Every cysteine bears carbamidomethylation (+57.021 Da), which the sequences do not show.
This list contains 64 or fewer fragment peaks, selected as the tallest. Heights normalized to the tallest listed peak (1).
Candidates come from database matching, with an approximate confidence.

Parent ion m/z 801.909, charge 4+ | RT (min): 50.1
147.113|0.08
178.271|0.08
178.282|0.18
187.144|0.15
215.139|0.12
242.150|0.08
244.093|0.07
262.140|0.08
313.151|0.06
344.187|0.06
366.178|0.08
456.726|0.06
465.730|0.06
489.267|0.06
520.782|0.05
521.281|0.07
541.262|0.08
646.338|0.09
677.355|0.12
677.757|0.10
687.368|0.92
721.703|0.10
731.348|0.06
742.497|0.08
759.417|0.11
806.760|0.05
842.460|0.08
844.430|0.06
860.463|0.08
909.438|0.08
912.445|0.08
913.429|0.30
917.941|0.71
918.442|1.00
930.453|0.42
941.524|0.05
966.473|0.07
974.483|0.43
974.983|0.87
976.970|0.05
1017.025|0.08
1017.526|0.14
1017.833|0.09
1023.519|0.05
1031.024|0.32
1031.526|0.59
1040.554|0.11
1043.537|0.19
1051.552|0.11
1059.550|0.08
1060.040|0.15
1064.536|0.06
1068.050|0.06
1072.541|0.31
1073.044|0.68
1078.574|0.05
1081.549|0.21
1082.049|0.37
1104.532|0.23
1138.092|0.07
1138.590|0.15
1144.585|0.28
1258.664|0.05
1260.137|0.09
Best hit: NFRDLLTDEPFSRQDIITLQDPTNLDK - 0.99
Formula: C140H222N38O48 | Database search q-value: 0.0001 | Order taken from the database: N1-L5, D8-E9, P10-D15, Q20-D21, P22-T23, N24-L25
Assignments:
| m/z | ion |
|---|---|
| 918.44 | b15(2+) 13C |
| 687.37 | y6 |
| 974.98 | b16(2+) 13C |
| 917.94 | b15(2+) |
| 1073.04 | b18-17(2+) |
| 1031.53 | b17(2+) 13C |
| 974.48 | b16(2+) |
| 930.45 | y8 |
| 1082.05 | b18(2+) 13C |
| 1031.02 | b17(2+) |
| 1072.54 | b18-18(2+) |
| 913.43 | y8-17 |
| 1144.59 | y10 |
| 1104.53 | b9 |
| 1081.55 | b18(2+) |
| 1043.54 | y9 |
| 187.14 | internal LT-28 |
| 1138.59 | b19(2+) 13C |
| 215.14 | internal LT |
| 759.42 | b6 |
| 646.34 | b5 |
| 541.26 | internal PTNLD |
| 262.14 | y2 |
| 147.11 | y1 |
| 242.15 | internal LQ |
| 860.46 | b7 |
| 842.46 | b7-18 |
| 912.45 | y8-18 |
| 244.09 | internal QD |
| 1138.09 | b19(2+) |
| 489.27 | y4 |
| 344.19 | y6(2+) |
| 731.35 | internal PFSRQD |
| 313.15 | internal PTN |
| 465.73 | y8(2+) |
| 456.73 | y8-18(2+) |

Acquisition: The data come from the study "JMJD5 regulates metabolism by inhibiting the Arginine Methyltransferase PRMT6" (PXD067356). Species listed for the study: Homo sapiens and Mus musculus. Digestion of the proteins employed trypsin. How were the spectra acquired? On Orbitrap Fusion Lumos, using HCD.